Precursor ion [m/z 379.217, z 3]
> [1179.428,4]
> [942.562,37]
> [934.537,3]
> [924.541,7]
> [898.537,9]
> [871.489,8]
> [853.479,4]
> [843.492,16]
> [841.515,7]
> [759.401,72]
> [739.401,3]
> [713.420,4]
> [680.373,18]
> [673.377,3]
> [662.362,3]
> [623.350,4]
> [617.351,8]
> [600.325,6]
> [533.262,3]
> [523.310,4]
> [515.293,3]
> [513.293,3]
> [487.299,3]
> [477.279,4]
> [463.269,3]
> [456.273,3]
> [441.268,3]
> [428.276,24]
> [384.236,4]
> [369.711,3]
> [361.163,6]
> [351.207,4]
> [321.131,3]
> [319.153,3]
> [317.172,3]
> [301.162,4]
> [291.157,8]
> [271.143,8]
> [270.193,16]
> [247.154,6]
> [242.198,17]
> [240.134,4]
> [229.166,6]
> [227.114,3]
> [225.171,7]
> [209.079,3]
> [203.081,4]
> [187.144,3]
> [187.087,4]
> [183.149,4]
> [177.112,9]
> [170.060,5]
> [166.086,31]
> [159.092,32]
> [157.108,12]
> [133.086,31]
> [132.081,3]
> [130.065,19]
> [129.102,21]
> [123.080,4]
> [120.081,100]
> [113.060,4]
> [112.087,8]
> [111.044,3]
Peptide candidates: {"RLWGSRLTF": "99%"}
Calculated monoisotopic mass: 1134.6298 Da
Explained intensity: 41%
Cleavages seen: 5 of 8
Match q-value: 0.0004
From protein: 182 kDa tankyrase-1-binding protein (TNKS1BP1, Q9C0C2)
Protein's organism: Homo sapiens
Residues the ladder does not order: R1-L2, R6-T8
Peaks accounted for:
mz,ion
166.09,y1
623.35,y5
680.37,y6
270.19,b2
456.27,b3
513.29,b4
600.33,b5
662.36,y6-H2O
739.40,b6-NH3
369.71,b6-H2O 2+
242.20,a2
428.28,a3
301.16,internal-GSR
112.09,imm. R-NH3
120.08,imm. F
159.09,imm. W

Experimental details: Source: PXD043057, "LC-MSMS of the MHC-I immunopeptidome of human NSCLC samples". The biological source of the sample is Homo sapiens. Experimental condition: material: lung tumor tissue; clinical group: non-small cell lung carcinoma; extract: MHC class I immunoprecipitation (W6/32), eluted peptides. Keep in mind that nobody digested this sample with a protease before measuring it. Acquired on orbitrap.